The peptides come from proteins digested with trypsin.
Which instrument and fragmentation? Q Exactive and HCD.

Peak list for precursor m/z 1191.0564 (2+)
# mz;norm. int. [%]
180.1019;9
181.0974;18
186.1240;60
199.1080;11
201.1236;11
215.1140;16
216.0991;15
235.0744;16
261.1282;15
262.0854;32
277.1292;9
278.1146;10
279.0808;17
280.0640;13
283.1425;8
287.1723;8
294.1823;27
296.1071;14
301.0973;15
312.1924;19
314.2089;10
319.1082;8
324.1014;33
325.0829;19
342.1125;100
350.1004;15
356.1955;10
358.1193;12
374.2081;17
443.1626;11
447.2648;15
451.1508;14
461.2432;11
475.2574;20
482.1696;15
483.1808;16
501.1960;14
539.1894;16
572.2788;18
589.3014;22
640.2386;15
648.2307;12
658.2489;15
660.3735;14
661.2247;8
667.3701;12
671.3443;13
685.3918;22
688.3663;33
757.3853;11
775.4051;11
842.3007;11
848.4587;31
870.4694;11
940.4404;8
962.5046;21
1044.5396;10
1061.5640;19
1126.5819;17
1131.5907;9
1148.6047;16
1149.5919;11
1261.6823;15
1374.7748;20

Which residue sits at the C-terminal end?
Y (tyrosine).

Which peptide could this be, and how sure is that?
STGKPTLYNVSLIM[+15.9949]SDTGGTC[+57.0215]Y [0.99]

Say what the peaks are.
216.0991 = int. TGG, 287.1723 = int. TGK, 294.1823 = int. PTL-H2O, 301.0973 = int. GTC[+57.0215]-H2O, 312.1924 = int. PTL, 314.2089 = int. SLI, 319.1082 = int. GTC[+57.0215], 324.1014 = y2-H2O, 342.1125 = y2, 356.1955 = b4-H2O, 374.2081 = b4, 443.1626 = y3, 451.1508 = int. M[+15.9949]SDT, 461.2432 = int. SLIM[+15.9949], 475.2574 = int. PTLY, 482.1696 = y4-H2O, 539.1894 = y5-H2O, 589.3014 = int. PTLYN, 640.2386 = y6-H2O, 658.2489 = y6, 667.3701 = b7-H2O, 685.3918 = b7, 688.3663 = int. PTLYNV, 842.3007 = y8-H2O, 848.4587 = b8, 962.5046 = b9, 1044.5396 = b10-NH3, 1061.5640 = b10, 1131.5907 = b11-NH3, 1148.6047 = b11, 1261.6823 = b12, 1374.7748 = b13